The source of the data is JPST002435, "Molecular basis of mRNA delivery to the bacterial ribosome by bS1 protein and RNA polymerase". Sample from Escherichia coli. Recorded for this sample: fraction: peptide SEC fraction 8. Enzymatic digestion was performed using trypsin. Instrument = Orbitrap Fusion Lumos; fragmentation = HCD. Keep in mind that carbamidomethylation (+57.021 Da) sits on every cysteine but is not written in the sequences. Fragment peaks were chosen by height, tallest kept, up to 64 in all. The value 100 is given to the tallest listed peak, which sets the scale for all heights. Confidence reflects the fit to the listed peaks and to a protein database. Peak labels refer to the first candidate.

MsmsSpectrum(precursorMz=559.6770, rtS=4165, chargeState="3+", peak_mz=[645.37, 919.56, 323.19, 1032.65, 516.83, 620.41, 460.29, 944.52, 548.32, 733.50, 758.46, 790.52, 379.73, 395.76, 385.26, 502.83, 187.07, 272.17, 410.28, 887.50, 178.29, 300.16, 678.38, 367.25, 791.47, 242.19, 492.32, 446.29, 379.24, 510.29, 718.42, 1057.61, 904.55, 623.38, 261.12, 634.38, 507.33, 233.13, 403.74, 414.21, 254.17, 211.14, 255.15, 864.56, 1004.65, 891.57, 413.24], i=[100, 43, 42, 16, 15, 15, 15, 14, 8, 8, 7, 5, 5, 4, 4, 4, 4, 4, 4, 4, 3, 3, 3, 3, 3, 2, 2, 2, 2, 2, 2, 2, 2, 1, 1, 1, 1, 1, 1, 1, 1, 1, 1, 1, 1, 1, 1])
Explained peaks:
272.17  y2
385.26  y3
548.32  y4
645.37  y5
323.19  y5(2+)
758.46  y6
379.73  y6(2+)
887.50  y7
944.52  y8
1057.61  y9
634.38  y11(2+)
718.42  y13(2+)
242.19  b2
410.28  b4
507.33  b5
254.17  b5(2+)
620.41  b6
733.50  b7
367.25  b7(2+)
790.52  b8
395.76  b8(2+)
919.56  b9
460.29  b9(2+)
1032.65  b10
516.83  b10(2+)
255.15  y2-NH3
891.57  a9
1004.65  a10
187.07  int. GE
211.14  int. LP
233.13  int. PY-CO
261.12  int. PY
300.16  int. IGE
379.24  int. LPAP
413.24  int. LIGE
492.32  int. PAPLI
510.29  int. PLIGE
623.38  int. PLIGEL
Sequences that fit: {"KLPAPLIGELPYLPR": 0.99}
Molecular formula: C81H133N19O19 | Calculated monoisotopic mass: 1676.0025 Da | Share of listed intensity explained: 94% | Cleavages seen: 11 of 14 | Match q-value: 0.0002 | Species: Escherichia coli | Neutral mass: 1676.009 Da